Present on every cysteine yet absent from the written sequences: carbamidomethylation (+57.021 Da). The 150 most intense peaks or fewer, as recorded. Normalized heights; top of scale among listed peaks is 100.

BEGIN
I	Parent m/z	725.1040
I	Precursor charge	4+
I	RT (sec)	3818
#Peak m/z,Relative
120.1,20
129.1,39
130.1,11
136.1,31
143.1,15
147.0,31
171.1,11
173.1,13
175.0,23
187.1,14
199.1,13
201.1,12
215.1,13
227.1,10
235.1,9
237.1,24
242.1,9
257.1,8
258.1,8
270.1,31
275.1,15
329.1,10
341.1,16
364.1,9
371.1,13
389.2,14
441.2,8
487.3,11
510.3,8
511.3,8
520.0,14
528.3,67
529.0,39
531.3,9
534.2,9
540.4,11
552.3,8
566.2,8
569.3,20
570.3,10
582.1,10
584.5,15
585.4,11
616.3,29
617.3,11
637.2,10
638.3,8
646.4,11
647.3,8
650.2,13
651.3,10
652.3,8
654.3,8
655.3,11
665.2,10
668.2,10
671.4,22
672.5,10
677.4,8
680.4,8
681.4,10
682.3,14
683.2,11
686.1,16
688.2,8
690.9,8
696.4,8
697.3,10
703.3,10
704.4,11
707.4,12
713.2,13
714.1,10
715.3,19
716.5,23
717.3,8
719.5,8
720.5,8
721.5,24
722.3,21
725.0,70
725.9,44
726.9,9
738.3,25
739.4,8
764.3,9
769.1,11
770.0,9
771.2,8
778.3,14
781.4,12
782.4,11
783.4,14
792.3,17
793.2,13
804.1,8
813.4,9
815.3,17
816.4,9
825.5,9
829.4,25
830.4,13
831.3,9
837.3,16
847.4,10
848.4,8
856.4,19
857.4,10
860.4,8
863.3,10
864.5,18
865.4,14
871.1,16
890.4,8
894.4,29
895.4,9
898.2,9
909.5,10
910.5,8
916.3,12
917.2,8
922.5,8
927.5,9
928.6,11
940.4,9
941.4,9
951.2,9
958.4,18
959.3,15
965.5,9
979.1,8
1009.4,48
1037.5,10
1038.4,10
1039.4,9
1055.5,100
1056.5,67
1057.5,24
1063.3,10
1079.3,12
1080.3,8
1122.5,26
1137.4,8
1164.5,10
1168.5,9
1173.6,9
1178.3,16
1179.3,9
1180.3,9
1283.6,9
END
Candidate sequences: {"SSLTYDM[Oxidation]TEHGQTFDLPENVELVKK": "confident"}
Calculated mass: 2896.3801 Da | Matched intensity: 28% | Bond coverage: 14 of 24 | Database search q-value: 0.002 | Source protein: Glycosyl hydrolase family 13 catalytic domain-containing protein (A0A913XXK1) | Protein positions: 280-304 | Taxon: Exaiptasia diaphana
Fragment annotation:
m/z 120.1: imm F
m/z 129.1: y1-H2O
m/z 136.1: imm Y
m/z 147.0: y1
m/z 175.0: b2
m/z 257.1: y2-H2O
m/z 270.1: b3-H2O
m/z 275.1: y2
m/z 371.1: b4-H2O
m/z 389.2: b4
m/z 487.3: y4
m/z 528.3: y9²⁺
m/z 534.2: b5-H2O
m/z 552.3: b5
m/z 616.3: y5
m/z 617.3: y5 iso1
m/z 715.3: y6
m/z 829.4: y7
m/z 927.5: y16²⁺
m/z 958.4: y8
m/z 1037.5: y9-H2O
m/z 1055.5: y9
m/z 1056.5: y9 iso1
m/z 1168.5: y10
m/z 1173.6: y20²⁺
m/z 1283.6: y11

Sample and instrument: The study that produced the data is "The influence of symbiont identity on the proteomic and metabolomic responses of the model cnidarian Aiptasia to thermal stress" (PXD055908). The sample derives from Exaiptasia diaphana. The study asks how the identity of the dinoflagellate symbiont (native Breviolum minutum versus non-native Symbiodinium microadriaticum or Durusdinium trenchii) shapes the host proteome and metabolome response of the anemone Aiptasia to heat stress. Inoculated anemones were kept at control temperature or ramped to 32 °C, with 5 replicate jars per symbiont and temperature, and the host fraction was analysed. The sample: material: host tissue fraction (symbionts removed). The sample was digested using trypsin. Instrument = Orbitrap Fusion Lumos; fragmentation = HCD. Fragment tolerance: 0.5 m/z.